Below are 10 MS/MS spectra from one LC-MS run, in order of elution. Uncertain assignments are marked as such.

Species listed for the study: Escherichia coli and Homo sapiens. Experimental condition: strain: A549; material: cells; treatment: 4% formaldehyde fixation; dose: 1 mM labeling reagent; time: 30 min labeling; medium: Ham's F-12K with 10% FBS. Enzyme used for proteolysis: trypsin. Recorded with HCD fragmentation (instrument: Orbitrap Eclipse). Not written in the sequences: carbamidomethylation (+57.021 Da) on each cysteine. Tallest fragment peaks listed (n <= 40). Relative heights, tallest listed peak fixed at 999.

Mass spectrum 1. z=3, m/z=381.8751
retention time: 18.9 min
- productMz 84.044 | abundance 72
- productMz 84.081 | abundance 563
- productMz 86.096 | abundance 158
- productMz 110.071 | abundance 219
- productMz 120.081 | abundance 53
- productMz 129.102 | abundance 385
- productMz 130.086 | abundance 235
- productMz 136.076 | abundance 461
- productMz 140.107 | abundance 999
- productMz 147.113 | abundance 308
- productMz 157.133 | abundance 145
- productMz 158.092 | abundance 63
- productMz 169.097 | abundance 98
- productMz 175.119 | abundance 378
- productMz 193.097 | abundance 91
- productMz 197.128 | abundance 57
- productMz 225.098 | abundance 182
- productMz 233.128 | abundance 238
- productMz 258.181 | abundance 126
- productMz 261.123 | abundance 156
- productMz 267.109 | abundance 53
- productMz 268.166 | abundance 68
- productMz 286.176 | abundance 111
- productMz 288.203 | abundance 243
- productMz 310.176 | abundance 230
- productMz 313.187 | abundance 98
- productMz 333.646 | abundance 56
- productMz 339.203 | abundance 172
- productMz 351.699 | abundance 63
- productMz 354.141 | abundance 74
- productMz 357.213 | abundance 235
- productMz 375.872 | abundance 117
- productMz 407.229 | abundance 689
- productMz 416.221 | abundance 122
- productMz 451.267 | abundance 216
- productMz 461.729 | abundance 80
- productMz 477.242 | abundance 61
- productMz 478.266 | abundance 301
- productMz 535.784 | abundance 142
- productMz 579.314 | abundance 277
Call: QK[+56.0262]ELERER, uncertain, 40% or something else, uncertain, 60%
Neutral mass: 1142.603 Da
Fragment matches: 84.044 -> immonium E-18; 86.096 -> immonium L/I; 158.092 -> y1-17; 175.119 -> y1; 313.187 -> b2; 351.699 -> y5(2+); 375.872 -> prec-18(3+); 416.221 -> y6(2+)

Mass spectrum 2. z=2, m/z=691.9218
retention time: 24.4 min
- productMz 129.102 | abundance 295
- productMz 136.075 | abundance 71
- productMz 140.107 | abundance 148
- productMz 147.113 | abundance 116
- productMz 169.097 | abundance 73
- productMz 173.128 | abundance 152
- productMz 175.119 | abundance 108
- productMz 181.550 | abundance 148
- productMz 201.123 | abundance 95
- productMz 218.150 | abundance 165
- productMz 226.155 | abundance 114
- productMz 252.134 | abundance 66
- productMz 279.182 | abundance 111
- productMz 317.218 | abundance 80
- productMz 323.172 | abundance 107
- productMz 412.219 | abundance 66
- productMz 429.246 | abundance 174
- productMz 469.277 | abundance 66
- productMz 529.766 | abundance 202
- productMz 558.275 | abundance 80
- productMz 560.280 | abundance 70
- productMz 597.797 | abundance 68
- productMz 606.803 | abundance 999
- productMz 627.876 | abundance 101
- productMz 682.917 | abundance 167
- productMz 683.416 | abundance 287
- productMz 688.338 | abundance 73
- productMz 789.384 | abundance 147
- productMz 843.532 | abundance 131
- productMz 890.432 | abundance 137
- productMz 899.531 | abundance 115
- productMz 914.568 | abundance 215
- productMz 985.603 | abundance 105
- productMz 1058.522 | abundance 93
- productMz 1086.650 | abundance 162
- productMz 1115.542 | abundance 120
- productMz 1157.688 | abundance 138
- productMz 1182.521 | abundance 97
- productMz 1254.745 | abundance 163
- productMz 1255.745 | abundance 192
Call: KPATAAGTK[+56.0262]K[+56.0262]VAK, favoured, 80% or something else, outside chance, 20%
Neutral mass: 1381.829 Da
Fragment matches: 129.102 -> y1-18; 147.113 -> y1; 201.123 -> y2-17; 218.150 -> y2; 226.155 -> b2; 279.182 -> b3-18; 317.218 -> y3; 412.219 -> int PATAA; 469.277 -> b5; 627.876 -> y12(2+); 682.917 -> prec-18(2+); 843.532 -> y7; 914.568 -> y8; 985.603 -> y9; 1086.650 -> y10; 1157.688 -> y11; 1254.745 -> y12; 1255.745 -> y12 M+1

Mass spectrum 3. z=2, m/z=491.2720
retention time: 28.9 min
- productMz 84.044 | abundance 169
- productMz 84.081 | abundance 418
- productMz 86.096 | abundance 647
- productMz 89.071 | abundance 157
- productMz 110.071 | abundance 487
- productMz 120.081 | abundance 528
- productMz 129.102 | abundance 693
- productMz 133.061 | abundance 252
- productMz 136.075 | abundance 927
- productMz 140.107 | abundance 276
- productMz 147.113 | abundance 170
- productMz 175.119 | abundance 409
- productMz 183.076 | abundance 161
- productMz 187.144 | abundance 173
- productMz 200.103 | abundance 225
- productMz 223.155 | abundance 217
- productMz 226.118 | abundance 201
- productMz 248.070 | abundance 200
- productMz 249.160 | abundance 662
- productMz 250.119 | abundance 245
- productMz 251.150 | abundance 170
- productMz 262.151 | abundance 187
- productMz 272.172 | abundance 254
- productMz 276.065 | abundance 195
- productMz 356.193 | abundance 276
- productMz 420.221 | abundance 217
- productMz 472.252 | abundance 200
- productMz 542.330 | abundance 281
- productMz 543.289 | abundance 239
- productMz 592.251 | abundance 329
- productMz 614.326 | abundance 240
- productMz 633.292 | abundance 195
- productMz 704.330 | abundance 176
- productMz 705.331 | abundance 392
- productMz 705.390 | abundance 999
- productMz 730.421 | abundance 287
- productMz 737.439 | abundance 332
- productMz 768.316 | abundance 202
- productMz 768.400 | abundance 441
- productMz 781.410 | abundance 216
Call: YITK[+56.0262]SGTR, uncertain, 40% or something else, uncertain, 60%
Neutral mass: 980.529 Da
Fragment matches: 86.096 -> immonium L/I; 136.075 -> immonium Y; 175.119 -> y1; 249.160 -> a2; 420.221 -> y4; 705.390 -> y6

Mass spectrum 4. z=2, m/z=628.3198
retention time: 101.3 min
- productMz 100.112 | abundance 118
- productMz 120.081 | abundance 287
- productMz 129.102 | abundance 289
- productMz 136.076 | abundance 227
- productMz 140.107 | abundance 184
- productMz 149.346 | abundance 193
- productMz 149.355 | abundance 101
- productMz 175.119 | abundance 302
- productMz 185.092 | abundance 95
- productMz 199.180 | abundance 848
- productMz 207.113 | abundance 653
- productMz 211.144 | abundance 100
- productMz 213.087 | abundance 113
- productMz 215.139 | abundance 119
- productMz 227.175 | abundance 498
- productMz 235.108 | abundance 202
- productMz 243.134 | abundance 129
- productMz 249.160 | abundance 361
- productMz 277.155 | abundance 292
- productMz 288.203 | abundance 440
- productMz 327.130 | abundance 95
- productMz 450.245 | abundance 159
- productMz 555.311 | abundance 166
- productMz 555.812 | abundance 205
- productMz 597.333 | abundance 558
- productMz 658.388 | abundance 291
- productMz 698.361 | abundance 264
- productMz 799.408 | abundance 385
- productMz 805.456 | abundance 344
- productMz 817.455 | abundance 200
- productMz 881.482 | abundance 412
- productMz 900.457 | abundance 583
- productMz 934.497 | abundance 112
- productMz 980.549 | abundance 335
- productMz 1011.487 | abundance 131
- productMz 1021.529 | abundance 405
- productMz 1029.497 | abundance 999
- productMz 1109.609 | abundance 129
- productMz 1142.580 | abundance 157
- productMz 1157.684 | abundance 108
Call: SFSEFGK[+56.0262]LER, probable, 90%
Modified residues: propionylation on K7
Bonds covered: 5 of 9
Neutral mass: 1254.625 Da
Fragment matches: 120.081 -> immonium F; 175.119 -> y1; 207.113 -> a2; 235.108 -> b2; 658.388 -> y5; 805.456 -> y6; 934.497 -> y7; 1021.529 -> y8

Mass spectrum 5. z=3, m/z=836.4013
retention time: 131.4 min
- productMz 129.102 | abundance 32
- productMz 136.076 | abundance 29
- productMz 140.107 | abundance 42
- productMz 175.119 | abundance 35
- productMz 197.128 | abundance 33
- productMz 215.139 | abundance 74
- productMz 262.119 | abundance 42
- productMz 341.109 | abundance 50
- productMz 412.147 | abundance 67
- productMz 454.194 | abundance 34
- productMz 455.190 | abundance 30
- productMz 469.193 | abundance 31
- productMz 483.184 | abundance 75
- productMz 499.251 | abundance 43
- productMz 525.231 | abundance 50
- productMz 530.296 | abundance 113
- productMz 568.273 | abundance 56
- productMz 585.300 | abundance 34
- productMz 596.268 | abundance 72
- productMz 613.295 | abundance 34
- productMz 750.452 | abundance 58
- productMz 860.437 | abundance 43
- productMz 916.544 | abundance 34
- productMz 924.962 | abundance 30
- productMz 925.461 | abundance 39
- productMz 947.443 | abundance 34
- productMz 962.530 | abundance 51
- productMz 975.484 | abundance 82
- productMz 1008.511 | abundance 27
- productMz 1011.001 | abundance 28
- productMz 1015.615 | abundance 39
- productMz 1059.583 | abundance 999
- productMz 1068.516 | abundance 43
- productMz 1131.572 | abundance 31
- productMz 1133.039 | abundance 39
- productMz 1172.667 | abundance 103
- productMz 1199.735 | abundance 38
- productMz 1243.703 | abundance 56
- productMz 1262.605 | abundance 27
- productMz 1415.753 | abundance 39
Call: ELEDATETADAMNREVSSLK[+56.0262]NK, outside chance, 25% or something else, favoured, 75%
Neutral mass: 2506.182 Da
Fragment matches: 129.102 -> y1-18; 215.139 -> a2; 469.193 -> b4-18; 860.437 -> y15(2+); 924.962 -> y16(2+); 925.461 -> y16(2+) M+1; 975.484 -> y17(2+); 1011.001 -> y18(2+); 1068.516 -> y19(2+); 1133.039 -> y20(2+)

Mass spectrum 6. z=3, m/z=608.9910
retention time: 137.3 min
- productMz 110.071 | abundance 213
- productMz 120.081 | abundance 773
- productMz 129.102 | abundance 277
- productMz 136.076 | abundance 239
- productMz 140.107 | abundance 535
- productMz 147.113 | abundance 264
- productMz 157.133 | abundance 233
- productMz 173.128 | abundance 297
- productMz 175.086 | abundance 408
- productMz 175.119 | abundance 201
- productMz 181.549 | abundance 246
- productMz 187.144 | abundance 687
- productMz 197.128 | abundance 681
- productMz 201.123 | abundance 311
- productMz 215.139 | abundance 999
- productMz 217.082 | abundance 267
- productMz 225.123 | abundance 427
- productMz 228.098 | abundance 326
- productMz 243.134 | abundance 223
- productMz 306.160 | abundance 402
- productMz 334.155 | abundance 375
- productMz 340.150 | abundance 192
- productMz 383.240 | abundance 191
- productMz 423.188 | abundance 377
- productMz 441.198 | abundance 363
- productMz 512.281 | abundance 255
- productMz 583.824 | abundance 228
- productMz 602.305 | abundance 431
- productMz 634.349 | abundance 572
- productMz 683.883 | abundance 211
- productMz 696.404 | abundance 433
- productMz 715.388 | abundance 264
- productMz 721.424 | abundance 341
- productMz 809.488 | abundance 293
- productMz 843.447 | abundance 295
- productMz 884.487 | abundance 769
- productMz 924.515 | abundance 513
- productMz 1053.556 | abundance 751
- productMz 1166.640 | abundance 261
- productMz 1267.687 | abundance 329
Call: ELDTVTLEDIK[+56.0262]EHVK, probable, 90%
Modified residues: propionylation on K11
Bonds covered: 11 of 14
Neutral mass: 1823.951 Da
Fragment matches: 110.071 -> immonium H; 129.102 -> y1-18; 147.113 -> y1; 173.128 -> int TV-28; 201.123 -> int TV; 215.139 -> a2; 217.082 -> int DT; 225.123 -> b2-18; 243.134 -> b2; 340.150 -> b3-18; 383.240 -> y3; 441.198 -> b4-18; 512.281 -> y4; 583.824 -> y9(2+); 634.349 -> y10(2+); 683.883 -> y11(2+); 696.404 -> y5; 809.488 -> y6; 924.515 -> y7; 1053.556 -> y8; 1166.640 -> y9; 1267.687 -> y10

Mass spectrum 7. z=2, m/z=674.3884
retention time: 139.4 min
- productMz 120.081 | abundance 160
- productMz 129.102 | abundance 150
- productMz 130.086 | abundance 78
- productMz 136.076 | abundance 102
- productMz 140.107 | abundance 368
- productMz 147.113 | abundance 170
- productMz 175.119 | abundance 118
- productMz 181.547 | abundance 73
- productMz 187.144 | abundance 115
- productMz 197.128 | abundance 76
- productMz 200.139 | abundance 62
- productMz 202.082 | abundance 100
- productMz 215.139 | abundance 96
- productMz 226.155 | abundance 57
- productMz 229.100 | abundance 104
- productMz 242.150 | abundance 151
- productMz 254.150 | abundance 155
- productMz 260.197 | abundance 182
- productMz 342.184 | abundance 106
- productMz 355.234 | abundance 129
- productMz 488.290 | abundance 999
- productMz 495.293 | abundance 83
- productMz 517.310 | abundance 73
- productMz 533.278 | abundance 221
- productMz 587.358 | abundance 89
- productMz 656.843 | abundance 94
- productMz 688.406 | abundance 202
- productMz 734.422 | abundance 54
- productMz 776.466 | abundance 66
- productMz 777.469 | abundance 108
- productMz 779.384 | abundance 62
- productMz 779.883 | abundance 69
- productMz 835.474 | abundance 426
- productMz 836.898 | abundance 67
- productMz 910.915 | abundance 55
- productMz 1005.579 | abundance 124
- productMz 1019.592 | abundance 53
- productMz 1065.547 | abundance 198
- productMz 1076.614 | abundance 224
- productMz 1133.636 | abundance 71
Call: GTLGK[+56.0262]FTVPMLK, probable, 90%
Modified residues: propionylation on K5
Bonds covered: 8 of 11
Neutral mass: 1346.762 Da
Fragment matches: 120.081 -> immonium F; 129.102 -> y1-18; 130.086 -> y1-17; 147.113 -> y1; 187.144 -> int TL-28; 197.128 -> int VP; 215.139 -> int TL; 229.100 -> int PM; 242.150 -> int GK[+56.0262]; 254.150 -> b3-18; 260.197 -> y2; 342.184 -> int PML; 355.234 -> int LGK[+56.0262]; 488.290 -> y4; 495.293 -> b5-18; 587.358 -> y5; 688.406 -> y6; 835.474 -> y7; 1019.592 -> y8; 1076.614 -> y9

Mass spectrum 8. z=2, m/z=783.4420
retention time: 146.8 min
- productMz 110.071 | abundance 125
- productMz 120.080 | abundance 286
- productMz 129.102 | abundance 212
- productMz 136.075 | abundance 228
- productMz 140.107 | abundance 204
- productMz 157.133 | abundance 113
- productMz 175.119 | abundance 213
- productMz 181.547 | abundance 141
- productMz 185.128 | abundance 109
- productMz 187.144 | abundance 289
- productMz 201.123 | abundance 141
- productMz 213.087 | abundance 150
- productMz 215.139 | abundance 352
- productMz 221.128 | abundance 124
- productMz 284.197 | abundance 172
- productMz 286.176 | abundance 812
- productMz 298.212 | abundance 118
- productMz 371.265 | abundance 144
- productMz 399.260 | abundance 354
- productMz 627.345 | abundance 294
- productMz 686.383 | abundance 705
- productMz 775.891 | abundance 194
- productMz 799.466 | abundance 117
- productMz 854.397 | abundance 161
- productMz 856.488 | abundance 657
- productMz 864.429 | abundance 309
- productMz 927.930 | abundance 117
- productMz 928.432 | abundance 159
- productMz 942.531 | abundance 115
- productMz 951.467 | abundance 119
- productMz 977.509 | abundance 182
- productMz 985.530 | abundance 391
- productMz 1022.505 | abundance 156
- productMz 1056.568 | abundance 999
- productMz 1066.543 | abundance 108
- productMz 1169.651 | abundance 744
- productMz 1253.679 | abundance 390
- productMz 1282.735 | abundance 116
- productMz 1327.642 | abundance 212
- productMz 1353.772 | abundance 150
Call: no confident match
Neutral mass: 1564.869 Da

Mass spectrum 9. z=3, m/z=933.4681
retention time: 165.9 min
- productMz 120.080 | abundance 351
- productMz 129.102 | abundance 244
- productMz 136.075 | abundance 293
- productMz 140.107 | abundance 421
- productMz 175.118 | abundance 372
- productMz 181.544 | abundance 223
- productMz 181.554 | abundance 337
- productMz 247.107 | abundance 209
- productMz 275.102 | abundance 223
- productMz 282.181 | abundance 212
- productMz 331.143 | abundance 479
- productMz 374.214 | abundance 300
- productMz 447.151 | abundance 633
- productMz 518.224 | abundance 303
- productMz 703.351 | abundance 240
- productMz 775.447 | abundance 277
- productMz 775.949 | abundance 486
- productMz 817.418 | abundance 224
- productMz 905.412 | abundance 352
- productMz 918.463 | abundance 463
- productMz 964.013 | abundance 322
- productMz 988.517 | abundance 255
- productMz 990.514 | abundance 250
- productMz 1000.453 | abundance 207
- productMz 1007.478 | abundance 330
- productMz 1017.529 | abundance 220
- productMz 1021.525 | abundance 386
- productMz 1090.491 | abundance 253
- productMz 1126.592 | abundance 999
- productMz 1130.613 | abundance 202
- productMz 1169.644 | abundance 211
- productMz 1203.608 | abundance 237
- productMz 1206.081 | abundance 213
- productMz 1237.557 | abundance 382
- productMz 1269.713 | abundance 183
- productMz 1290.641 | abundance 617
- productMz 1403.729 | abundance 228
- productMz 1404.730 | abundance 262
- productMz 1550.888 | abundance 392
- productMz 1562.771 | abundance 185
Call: unassigned
Neutral mass: 2797.382 Da

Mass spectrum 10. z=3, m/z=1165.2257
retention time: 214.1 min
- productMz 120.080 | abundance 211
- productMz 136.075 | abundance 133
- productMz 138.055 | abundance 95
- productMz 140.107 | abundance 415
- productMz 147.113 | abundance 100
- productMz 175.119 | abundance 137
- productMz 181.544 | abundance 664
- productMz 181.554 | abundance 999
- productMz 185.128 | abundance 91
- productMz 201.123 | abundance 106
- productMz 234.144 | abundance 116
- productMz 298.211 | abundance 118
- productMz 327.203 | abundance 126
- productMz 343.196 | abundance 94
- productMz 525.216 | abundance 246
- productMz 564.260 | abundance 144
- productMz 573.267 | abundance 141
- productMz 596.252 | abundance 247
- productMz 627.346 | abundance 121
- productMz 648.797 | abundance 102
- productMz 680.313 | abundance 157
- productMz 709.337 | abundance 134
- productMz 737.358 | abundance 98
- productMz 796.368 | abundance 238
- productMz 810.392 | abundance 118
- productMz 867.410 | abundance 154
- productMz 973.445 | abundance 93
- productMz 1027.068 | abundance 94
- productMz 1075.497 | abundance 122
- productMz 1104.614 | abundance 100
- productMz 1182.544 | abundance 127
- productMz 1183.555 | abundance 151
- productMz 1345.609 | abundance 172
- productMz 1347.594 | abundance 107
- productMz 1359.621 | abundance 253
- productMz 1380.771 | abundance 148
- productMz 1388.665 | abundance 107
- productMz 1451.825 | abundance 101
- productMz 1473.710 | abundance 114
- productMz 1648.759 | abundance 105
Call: LALDCSGQQTAVDLFLLSSQYSDLASLACMSK as its M+1 isotope, probable, 85% or something else, outside chance, 15%
Modified residues: only the fixed ones
Bonds covered: 15 of 31
Neutral mass: 3492.655 Da (M+1 peak)
Fragment matches: 120.080 -> immonium F; 136.075 -> immonium Y; 147.113 -> y1; 185.128 -> b2; 234.144 -> y2; 298.211 -> b3; 343.196 -> int ASLA; 525.216 -> y4; 573.267 -> b5; 596.252 -> y5; 709.337 -> y6; 796.368 -> y7; 867.410 -> y8; 973.445 -> b9; 1182.544 -> y11; 1183.555 -> y11 M+1; 1345.609 -> y12; 1359.621 -> b13; 1388.665 -> y25(2+)